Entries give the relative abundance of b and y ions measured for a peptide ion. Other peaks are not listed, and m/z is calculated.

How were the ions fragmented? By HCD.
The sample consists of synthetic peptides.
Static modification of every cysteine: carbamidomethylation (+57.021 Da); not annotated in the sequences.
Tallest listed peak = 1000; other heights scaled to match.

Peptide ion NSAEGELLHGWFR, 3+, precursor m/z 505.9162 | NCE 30
175.119 120 "y1+"
202.082 360 "b2+"
273.119 120 "b3+"
322.187 120 "y2+"
351.677 450 "y5++"
408.219 180 "y6++"
464.761 260 "y7++"
508.267 100 "y3+"
529.283 110 "y8++"
557.793 1000 "y9++"
565.288 930 "y4+"
622.315 800 "y10++"
657.833 650 "y11++"
701.349 270 "y12++"
702.347 980 "y5+"
815.431 450 "y6+"
928.515 200 "y7+"
1057.558 20 "y8+"
1114.579 150 "y9+"

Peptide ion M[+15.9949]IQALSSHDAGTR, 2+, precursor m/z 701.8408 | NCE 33
175.119 90 "y1+"
261.127 270 "b2+"
276.167 10 "y2+"
333.188 70 "y3+"
372.175 30 "y7++"
389.185 400 "b3+"
404.225 430 "y4+"
415.691 40 "y8++"
460.222 290 "b4+"
472.233 50 "y9++"
507.752 60 "y10++"
519.252 150 "y5+"
571.781 160 "y11++"
573.307 40 "b5+"
628.323 50 "y12++"
656.311 250 "y6+"
660.339 10 "b6+"
743.343 310 "y7+"
830.375 1000 "y8+"
943.459 630 "y9+"
999.456 40 "b9+"
1014.496 860 "y10+"
1070.494 10 "b10+"
1142.555 610 "y11+"
1255.639 50 "y12+"

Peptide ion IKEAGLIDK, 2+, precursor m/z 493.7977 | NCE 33
147.113 230 "y1+"
242.186 130 "b2+"
262.140 360 "y2+"
371.229 70 "b3+"
375.224 230 "y3+"
437.256 570 "y8++"
442.266 20 "b4+"
488.308 50 "y4+"
499.287 80 "b5+"
545.329 190 "y5+"
612.372 110 "b6+"
616.366 400 "y6+"
745.409 1000 "y7+"
840.483 10 "b8+"
873.504 260 "y8+"

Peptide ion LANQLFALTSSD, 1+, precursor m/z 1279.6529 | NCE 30
185.128 170 "b2+"
299.171 190 "b3+"
409.157 90 "y4+"
427.230 1000 "b4+"
522.241 120 "y5+"
540.314 630 "b5+"
687.382 380 "b6+"
758.420 660 "b7+"
871.504 210 "b8+"

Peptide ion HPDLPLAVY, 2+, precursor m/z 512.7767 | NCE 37
182.081 910 "y1+"
235.119 460 "b2+"
280.645 220 "b5++"
281.150 240 "y2+"
350.146 110 "b3+"
463.230 1000 "b4+"
560.283 90 "b5+"
673.367 630 "b6+"
744.404 860 "b7+"
843.472 90 "b8+"

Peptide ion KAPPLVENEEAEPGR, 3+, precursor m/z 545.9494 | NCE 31
165.100 100 "y3++"
175.119 110 "y1+"
200.139 120 "b2+"
232.140 40 "y2+"
297.192 40 "b3+"
303.702 20 "b6++"
329.193 1000 "y3+"
368.224 10 "b7++"
394.245 40 "b4+"
451.204 10 "y8++"
458.236 340 "y4+"
489.766 70 "b9++"
507.329 430 "b5+"
515.725 50 "y9++"
529.273 960 "y5+"
554.288 10 "b10++"
589.806 20 "b11++"
606.397 400 "b6+"
654.328 30 "b12++"
658.315 570 "y6+"
670.328 10 "y12++"
718.854 110 "y13++"
735.440 200 "b7+"
787.358 190 "y7+"
849.483 130 "b8+"
901.401 190 "y8+"
978.525 110 "b9+"
1030.444 70 "y9+"
1107.568 40 "b10+"
1178.605 10 "b11+"

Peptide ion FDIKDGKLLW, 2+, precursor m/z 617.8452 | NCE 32
205.097 1000 "y1+"
263.103 690 "b2+"
318.181 330 "y2+"
430.255 160 "y7++"
459.258 180 "b8++"
486.797 520 "y8++"
515.800 270 "b9++"
731.409 380 "y6+"
804.425 270 "b7+"
859.504 510 "y7+"
917.509 400 "b8+"
1030.593 200 "b9+"

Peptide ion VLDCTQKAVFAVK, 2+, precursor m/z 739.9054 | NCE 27
147.113 340 "y1+"
213.160 110 "b2+"
246.181 210 "y2+"
317.218 70 "y3+"
328.187 80 "b3+"
464.287 120 "y4+"
563.355 80 "y5+"
576.316 400 "y10++"
617.318 120 "b11++"
633.829 1000 "y11++"
690.371 490 "y12++"
916.456 70 "b8+"
991.594 80 "y9+"
1015.524 80 "b9+"
1151.624 80 "y10+"
1162.593 100 "b10+"
1233.630 240 "b11+"
1266.651 330 "y11+"
1332.698 120 "b12+"

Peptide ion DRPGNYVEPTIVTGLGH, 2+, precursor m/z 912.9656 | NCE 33
156.077 1000 "y1+"
213.098 890 "y2+"
272.135 80 "b2+"
326.182 120 "y3+"
383.204 250 "y4+"
484.251 260 "y5+"
540.253 10 "b5+"
565.267 30 "b10++"
583.320 90 "y6+"
621.809 30 "b11++"
671.344 20 "b12++"
696.404 10 "y7+"
703.316 20 "b6+"
802.384 60 "b7+"
855.452 40 "y16++"
894.504 50 "y9+"
931.427 200 "b8+"
1023.547 10 "y10+"
1129.527 60 "b10+"
1242.611 60 "b11+"
1341.680 40 "b12+"

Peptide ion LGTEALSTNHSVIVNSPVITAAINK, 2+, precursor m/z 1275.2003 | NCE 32
261.156 970 "y2+"
374.240 590 "y3+"
445.277 810 "y4+"
472.240 200 "b5+"
516.314 530 "y5+"
585.324 240 "b6+"
617.362 1000 "y6+"
730.446 420 "y7+"
812.420 360 "b16++"
910.481 340 "b18++"
926.567 420 "y9+"
983.042 280 "y19++"
1013.599 330 "y10+"
1017.547 190 "b20++"
1024.506 570 "b10+"
1111.538 500 "b11+"
1127.642 390 "y11+"
1210.606 680 "b12+"
1226.710 500 "y12+"
1323.690 830 "b13+"
1339.794 380 "y13+"
1422.759 850 "b14+"
1525.895 310 "y15+"
1536.802 350 "b15+"
1819.955 240 "b18+"

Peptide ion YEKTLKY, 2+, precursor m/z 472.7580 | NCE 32
182.081 1000 "y1+"
293.113 450 "b2+"
310.176 680 "y2+"
326.705 100 "y5++"
382.221 260 "b6++"
391.226 230 "y6++"
421.208 160 "b3+"
423.260 200 "y3+"
522.256 430 "b4+"
524.308 330 "y4+"
635.340 270 "b5+"
652.403 830 "y5+"
763.435 170 "b6+"
781.445 580 "y6+"

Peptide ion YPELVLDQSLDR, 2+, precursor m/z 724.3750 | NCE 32
175.119 200 "y1+"
261.123 230 "b2+"
290.146 40 "y2+"
390.166 330 "b3+"
403.230 30 "y3+"
490.262 90 "y4+"
503.250 180 "b4+"
602.318 90 "b5+"
618.321 370 "y5+"
642.843 350 "y11++"
733.348 470 "y6+"
830.429 30 "b7+"
846.432 1000 "y7+"
945.500 770 "y8+"
1058.584 530 "y9+"
1187.627 470 "y10+"
1284.679 110 "y11+"

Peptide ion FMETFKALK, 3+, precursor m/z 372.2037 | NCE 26
147.113 609 "y1+"
260.197 163 "y2+"
279.116 120 "b2+"
303.702 33 "y5++"
331.234 337 "y3+"
354.226 326 "y6++"
418.747 348 "y7++"
459.329 250 "y4+"
484.268 1000 "y8++"
509.206 22 "b4+"
606.397 380 "y5+"
707.445 967 "y6+"
836.488 543 "y7+"

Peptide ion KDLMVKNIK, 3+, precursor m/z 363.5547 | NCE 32
147.113 1000 "y1+"
244.129 179 "b2+"
260.197 429 "y2+"
357.213 571 "b3+"
358.212 179 "b6++"
366.725 250 "y6++"
374.240 750 "y3+"
423.267 107 "y7++"
480.781 179 "y8++"
488.254 179 "b4+"
502.335 821 "y4+"
587.322 179 "b5+"
601.403 643 "y5+"
715.417 71 "b6+"
732.444 500 "y6+"